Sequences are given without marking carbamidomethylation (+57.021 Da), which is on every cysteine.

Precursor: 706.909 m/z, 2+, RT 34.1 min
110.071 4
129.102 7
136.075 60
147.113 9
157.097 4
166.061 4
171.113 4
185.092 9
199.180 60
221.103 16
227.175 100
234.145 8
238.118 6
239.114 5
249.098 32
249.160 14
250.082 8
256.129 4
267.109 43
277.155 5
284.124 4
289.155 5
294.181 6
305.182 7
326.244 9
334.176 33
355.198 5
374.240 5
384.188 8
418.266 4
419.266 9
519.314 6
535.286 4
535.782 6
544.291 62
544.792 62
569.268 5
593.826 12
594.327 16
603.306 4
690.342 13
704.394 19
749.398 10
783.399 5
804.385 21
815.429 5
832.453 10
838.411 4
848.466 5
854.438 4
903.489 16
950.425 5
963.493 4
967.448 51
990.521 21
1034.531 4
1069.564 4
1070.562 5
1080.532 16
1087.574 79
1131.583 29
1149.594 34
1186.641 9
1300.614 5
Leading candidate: LLVPSAQGQTLASK (0.50); LIVPSAQGQTLASK (0.50)
The I/L forms fit the peaks equally well.
Ions assigned for the first candidate: y1 +K at 147.113, y2 +S at 234.145, y3 +A at 305.182, y4 +L at 418.266, y5 +T at 519.314, y7 +GQ at 704.394, y8 +Q at 832.453, y9 +A at 903.489, y10 +S at 990.521, y11 +P at 1087.574, y11^2 at 544.291, y12 +V at 1186.641, y12^2 at 593.826, b2 +LL at 227.175, b3 +V at 326.244, y1-H2O at 129.102, y8-NH3 at 815.429, y11-H2O at 1069.564, y11-H2O^2 at 535.286, y11-NH3^2 at 535.782, a2 at 199.180, int PS-CO at 157.097, int PS at 185.092, int PSA-H2O at 238.118, int PSA at 256.129, int VPSA at 355.198, int PSAQ at 384.188, int PSAQGQ at 569.268, y11^2 M+1 at 544.792, y12^2 M+1 at 594.327, y11-H2O M+1 at 1070.562
Probable second peptide in the scan: LGYIYNSNDNLK [z=2] - b2 at 171.113, b3 at 334.176, y3 at 374.240, y5 at 603.306, y6 at 690.342, y7 at 804.385, y8 at 967.448, y9 at 1080.532, y11 at 1300.614

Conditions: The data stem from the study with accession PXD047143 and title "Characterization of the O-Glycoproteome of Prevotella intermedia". The sample comes from Prevotella intermedia ATCC 25611 = DSM 20706. Proteins were proteolysed with trypsin. Acquisition instrument: Orbitrap Fusion Lumos.